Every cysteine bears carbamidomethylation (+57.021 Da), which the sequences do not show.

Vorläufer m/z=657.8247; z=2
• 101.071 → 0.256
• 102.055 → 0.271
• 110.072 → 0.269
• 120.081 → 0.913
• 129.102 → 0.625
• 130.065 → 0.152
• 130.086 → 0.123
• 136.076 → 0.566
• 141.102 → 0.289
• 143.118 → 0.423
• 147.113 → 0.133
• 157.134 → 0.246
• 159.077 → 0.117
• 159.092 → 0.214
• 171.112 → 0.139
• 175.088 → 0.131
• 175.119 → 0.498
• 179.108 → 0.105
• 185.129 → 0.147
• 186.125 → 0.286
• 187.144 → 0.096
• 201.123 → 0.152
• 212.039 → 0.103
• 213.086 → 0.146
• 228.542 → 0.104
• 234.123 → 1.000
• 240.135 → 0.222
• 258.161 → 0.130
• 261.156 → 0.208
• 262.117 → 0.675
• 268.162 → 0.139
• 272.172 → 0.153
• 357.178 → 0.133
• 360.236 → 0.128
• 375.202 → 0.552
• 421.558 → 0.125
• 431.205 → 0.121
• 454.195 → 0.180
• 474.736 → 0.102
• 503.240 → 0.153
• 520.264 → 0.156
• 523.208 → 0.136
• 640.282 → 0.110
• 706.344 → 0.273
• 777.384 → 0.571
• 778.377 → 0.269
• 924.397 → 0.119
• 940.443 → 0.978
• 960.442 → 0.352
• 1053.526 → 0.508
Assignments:
ion	m/z
y1 +R	175.119
y3 +GK	360.236
y4 +C	520.264
y5 +W	706.344
y6 +A	777.384
y7 +Y	940.443
y8 +L	1053.526
b2 +NF	262.117
b3 +L	375.202
y4-NH3	503.240
a2	234.123
internal GK	186.125
imm F	120.081
imm Y	136.076
imm W	159.092
Candidate sequences:
- NFLYAWCGKR	near certain
PTMs: only the fixed ones; Chemical formula: C61H87N17O14S; Bonds covered: 7 of 9; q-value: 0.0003; Taxon: Mus musculus

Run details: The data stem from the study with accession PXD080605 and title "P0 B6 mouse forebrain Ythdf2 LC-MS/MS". Organism(s): Mus musculus. Recorded for this sample: strain: C57BL/6; material: forebrain; time: postnatal day 0; genotype: wild type; treatment: Ythdf2 antibody pull-down; extract: co-immunoprecipitation, in-gel digest. Peptides were produced with trypsin as the protease. Fragment spectra were generated by HCD and measured on Q Exactive Plus.